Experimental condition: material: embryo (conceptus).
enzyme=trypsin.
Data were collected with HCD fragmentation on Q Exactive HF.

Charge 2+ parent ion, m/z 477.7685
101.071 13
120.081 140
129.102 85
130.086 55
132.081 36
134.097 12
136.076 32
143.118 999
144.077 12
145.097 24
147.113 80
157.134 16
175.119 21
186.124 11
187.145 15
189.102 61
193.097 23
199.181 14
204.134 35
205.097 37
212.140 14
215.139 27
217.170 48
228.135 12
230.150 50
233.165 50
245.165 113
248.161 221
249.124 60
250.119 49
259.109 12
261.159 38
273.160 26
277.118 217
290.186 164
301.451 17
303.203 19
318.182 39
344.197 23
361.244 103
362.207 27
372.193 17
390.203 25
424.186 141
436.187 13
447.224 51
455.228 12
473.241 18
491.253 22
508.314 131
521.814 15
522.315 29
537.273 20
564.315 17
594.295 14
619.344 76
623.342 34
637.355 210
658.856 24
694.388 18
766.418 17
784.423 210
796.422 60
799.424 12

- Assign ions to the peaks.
  120.081 -> Imm-F, 129.102 -> y_1-H2O+, 130.086 -> y_1-NH3+, 143.118 -> a_1+, 147.113 -> y_1+, 187.145 -> internal-LT-CO, 215.139 -> internal-LT, 230.150 -> y_2-H2O+, 233.165 -> internal-FL-CO, 248.161 -> y_2+, 249.124 -> internal-FE-CO, 259.109 -> internal-FE-H2O, 261.159 -> internal-FL, 277.118 -> internal-FE, 290.186 -> a_2+, 318.182 -> b_2+, 344.197 -> internal-FLT-H2O, 361.244 -> y_3+, 362.207 -> internal-FLT, 372.193 -> internal-EFL-H2O, 390.203 -> internal-EFL, 424.186 -> internal-FEF, 447.224 -> b_3+, 491.253 -> internal-EFLT, 508.314 -> y_4+, 537.273 -> internal-FEFL, 594.295 -> b_4+, 619.344 -> y_5-H2O+, 637.355 -> y_5+, 766.418 -> y_6-H2O+, 784.423 -> y_6+

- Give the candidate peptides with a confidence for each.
  (cam)-LFEFLTK
Conf.: probable

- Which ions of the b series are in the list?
  b2, b3 and b4.

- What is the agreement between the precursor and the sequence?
  The m/z calculates to 477.7684, so the error is +0.2 ppm.

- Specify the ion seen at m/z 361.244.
  The signal at m/z 361.244 corresponds to y_3+, namely the last 3 residues (LTK), charge 1+.